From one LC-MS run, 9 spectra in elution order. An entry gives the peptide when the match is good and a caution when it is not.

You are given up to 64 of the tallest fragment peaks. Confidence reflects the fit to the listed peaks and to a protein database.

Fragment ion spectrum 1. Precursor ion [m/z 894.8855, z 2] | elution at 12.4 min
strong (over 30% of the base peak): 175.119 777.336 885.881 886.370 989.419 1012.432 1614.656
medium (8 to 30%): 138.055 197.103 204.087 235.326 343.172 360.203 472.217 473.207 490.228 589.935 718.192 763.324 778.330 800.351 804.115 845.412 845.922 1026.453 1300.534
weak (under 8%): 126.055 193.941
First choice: GREEQAEPDGTEE[Methyl]GDR
Reliability: 25%
Lower-ranked matches: GREEQAEPDGTEEGD[Methyl]R (prob. 10%)
Localization is not certain.
Observed mass: 1787.756 Da
Fragment assignments under the best match: 175.119 y1, 197.103 b2-17, 343.172 b3, 472.217 b4, 490.228 y4, 777.336 y7, 800.351 b7, 885.881 precursor-18^2+, 886.370 precursor-17^2+, 989.419 y9, 1012.432 b9, 1300.534 y12-17, 1614.656 b15

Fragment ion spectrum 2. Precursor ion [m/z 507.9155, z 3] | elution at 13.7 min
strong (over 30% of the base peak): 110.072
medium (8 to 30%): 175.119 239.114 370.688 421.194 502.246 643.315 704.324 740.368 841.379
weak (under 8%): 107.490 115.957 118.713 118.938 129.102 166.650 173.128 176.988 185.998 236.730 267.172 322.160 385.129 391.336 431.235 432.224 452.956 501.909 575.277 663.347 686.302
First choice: HTVETLHEE[Methyl]QER
Reliability: 70%
Lower-ranked matches: HTVETLHEEQE[Methyl]R (prob. 15%); HTVETLHE[Methyl]EQER (prob. 5%)
Localization is not certain.
Protein's organism: Diaphorina citri; Observed mass: 1520.725 Da
Fragment assignments under the best match: 110.072 imm(H), 175.119 y1, 239.114 b2, 421.194 y6^2+, 432.224 y3, 501.909 precursor-18^3+, 502.246 precursor-17^3+, 575.277 y4, 663.347 b6-18, 686.302 y5-18, 704.324 y5, 841.379 y6

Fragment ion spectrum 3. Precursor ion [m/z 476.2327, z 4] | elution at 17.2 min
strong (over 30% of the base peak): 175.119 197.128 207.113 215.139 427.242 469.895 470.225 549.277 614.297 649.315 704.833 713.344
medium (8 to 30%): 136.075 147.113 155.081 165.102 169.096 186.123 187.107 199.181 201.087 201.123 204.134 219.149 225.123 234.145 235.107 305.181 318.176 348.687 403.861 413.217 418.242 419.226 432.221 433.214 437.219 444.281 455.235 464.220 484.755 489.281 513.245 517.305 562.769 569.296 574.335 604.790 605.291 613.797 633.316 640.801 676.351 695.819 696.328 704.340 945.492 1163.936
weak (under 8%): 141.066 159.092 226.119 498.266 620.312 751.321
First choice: ELSFQAEEDRKNHE[Methyl]R
Reliability: 90%
Lower-ranked matches: none
Molecular formula: C79H124N26O29; Share of listed intensity explained: 40%; Protein's organism: Diaphorina citri; Observed mass: 1900.902 Da
Fragment assignments: 175.119 y1, 215.139 a2, 225.123 b2-18, 318.176 y2, 427.242 y6^2+, 433.214 y10^3+, 455.235 y3, 484.755 y7^2+, 549.277 y8^2+, 604.790 y9-18^2+, 605.291 b5, 613.797 y9^2+, 614.297 y9^2+ isotope, 640.801 y10-17^2+, 649.315 y10^2+, 704.340 y11-18^2+, 704.833 y11-17^2+, 713.344 y11^2+

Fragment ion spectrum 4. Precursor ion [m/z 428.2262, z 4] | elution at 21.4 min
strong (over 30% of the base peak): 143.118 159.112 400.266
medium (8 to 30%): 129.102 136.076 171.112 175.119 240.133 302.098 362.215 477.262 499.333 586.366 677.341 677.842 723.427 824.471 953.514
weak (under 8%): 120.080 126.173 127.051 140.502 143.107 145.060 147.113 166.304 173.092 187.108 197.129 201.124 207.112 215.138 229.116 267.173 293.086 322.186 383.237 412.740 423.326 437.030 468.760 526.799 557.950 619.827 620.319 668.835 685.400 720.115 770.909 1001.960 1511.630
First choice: GISVN[Deamidated]GEVETHSVPKR
Reliability: 90%
Lower-ranked matches: none
Molecular formula: C72H120N22O26; Share of listed intensity explained: 73%; Protein's organism: Diaphorina citri; Observed mass: 1708.876 Da
Fragment assignments: 143.118 a2, 159.112 internal SV-28, 171.112 b2, 175.119 y1, 187.108 internal SV, 197.129 internal VP, 201.124 internal IS, 229.116 internal EV, 240.133 b3-18, 302.098 internal N[Deamidated]GE, 362.215 y6^2+, 383.237 y3-17, 400.266 y3, 412.740 y7^2+, 477.262 y8^2+, 499.333 y4, 526.799 y9^2+, 586.366 y5, 619.827 y11^2+, 677.341 y12^2+, 677.842 y12^2+ isotope, 723.427 y6, 824.471 y7, 953.514 y8

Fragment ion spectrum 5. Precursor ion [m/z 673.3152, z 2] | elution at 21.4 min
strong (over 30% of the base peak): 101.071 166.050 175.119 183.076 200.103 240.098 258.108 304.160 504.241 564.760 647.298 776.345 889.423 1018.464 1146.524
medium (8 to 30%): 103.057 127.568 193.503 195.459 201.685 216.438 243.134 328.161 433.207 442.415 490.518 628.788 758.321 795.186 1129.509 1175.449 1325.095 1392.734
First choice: AQQELEE[Methyl]AEER
Reliability: 90%
Lower-ranked matches: none
Molecular formula: C54H88N16O24; Share of listed intensity explained: 80%; Protein's organism: Diaphorina citri; Observed mass: 1344.616 Da
Fragment assignments: 101.071 imm(Q), 175.119 y1, 183.076 b2-17, 200.103 b2, 240.098 internal QE-18, 243.134 internal EL, 258.108 internal QE, 304.160 y2, 328.161 b3, 433.207 y3, 504.241 y4, 564.760 y9-18^2+, 628.788 y10-18^2+, 647.298 y5, 776.345 y6, 889.423 y7, 1018.464 y8, 1129.509 y9-17, 1146.524 y9

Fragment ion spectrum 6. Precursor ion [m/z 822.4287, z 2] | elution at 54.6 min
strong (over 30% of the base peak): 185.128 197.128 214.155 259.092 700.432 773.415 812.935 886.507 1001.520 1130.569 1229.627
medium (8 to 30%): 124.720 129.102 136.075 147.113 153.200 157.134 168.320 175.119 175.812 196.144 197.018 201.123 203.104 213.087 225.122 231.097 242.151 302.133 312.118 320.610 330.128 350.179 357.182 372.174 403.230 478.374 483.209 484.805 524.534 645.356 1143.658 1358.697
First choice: unknown
Observed mass: 1642.843 Da

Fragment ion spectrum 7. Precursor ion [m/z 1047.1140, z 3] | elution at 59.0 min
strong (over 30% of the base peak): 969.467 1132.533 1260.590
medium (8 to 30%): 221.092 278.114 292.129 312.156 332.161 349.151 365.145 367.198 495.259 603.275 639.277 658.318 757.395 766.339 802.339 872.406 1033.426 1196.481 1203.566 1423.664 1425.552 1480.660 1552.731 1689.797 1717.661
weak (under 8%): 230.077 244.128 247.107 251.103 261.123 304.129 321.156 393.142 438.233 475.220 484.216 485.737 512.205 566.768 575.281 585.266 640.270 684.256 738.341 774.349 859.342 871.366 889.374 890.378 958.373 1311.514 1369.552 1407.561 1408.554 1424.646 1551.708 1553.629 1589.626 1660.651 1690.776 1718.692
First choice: YPAYSGYSSGYN[Deamidated]GGYAGYGAYPDVYGAYGK
Reliability: 90%
Lower-ranked matches: none
Molecular formula: C147H187N31O47; Share of listed intensity explained: 76%; Protein's organism: Diaphorina citri; Observed mass: 3138.320 Da
Fragment assignments: 221.092 internal GY, 230.077 internal N[Deamidated]GG, 251.103 internal YS, 261.123 b2, 278.114 internal GGY, 292.129 internal GYA, 312.156 internal PDV, 332.161 b3, 349.151 internal GGYA, 367.198 y3, 393.142 internal GYN[Deamidated]G, 438.233 y4, 475.220 internal YPDV, 495.259 y5, 566.768 y10^2+, 603.275 internal PDVYGA, 639.277 b6, 658.318 y6, 757.395 y7, 774.349 a7, 802.339 b7, 871.366 b8-18, 872.406 y8, 889.374 b8, 969.467 y9, 1033.426 b10, 1132.533 y10, 1196.481 b11, 1203.566 y11, 1260.590 y12, 1311.514 b12, 1407.561 b14-18, 1408.554 b14-18 isotope, 1423.664 y13, 1425.552 b14, 1480.660 y14, 1551.708 y15

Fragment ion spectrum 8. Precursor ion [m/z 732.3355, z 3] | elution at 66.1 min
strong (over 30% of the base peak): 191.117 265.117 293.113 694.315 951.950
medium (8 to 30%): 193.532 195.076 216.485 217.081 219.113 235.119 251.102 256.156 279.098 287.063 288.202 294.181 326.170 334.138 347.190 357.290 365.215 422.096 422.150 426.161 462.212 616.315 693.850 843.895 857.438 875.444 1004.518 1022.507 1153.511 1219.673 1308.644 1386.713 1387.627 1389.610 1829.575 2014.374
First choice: YETDANN[Deamidated]GVAHFLEHMAFK
Reliability: 70%
Lower-ranked matches: YETDAN[Deamidated]NGVAHFLEHMAFK (prob. 5%)
Observed mass: 2193.985 Da
Fragment assignments under the best match: 265.117 a2, 293.113 b2, 294.181 y2, 365.215 y3, 693.850 y12^2+, 843.895 y15^2+, 857.438 y7-18, 875.444 y7, 951.950 y17^2+, 1004.518 y8-18, 1022.507 y8, 1386.713 y12

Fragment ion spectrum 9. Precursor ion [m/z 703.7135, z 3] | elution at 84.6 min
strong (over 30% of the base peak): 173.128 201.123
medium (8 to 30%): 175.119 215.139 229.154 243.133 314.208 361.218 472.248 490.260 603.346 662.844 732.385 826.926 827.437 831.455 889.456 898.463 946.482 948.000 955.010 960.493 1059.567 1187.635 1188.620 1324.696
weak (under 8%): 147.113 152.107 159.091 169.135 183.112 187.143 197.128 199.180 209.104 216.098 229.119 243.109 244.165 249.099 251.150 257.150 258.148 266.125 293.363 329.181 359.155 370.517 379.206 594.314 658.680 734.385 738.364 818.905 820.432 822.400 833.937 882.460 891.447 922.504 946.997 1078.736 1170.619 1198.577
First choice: SLLE[Methyl]SQLHQVEVELESVR
Reliability: 85%
Lower-ranked matches: none
Molecular formula: C91H153N25O32; Share of listed intensity explained: 75%; Protein's organism: Diaphorina citri; Observed mass: 2108.119 Da
Fragment assignments: 173.128 a2, 175.119 y1, 183.112 b2-18, 201.123 b2, 215.139 internal EL-28, 216.098 internal SQ, 229.119 internal VE, 229.154 internal LE[Methyl]-28, 243.133 internal EL, 251.150 internal LH, 257.150 internal LE[Methyl], 266.125 internal HQ, 314.208 b3, 329.181 internal SQL, 359.155 internal E[Methyl]SQ, 361.218 y3, 379.206 internal QLH, 472.248 y4-18, 490.260 y4, 594.314 y10^2+, 603.346 y5, 662.844 y11^2+, 732.385 y6, 826.926 y14^2+, 831.455 y7, 889.456 y15-18^2+, 898.463 y15^2+, 922.504 b8, 946.482 y16-17^2+, 955.010 y16^2+, 960.493 y8, 1059.567 y9, 1170.619 y10-17, 1187.635 y10, 1324.696 y11

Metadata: This sample is of Diaphorina citri origin. enzyme=trypsin. Instrument | Q Exactive.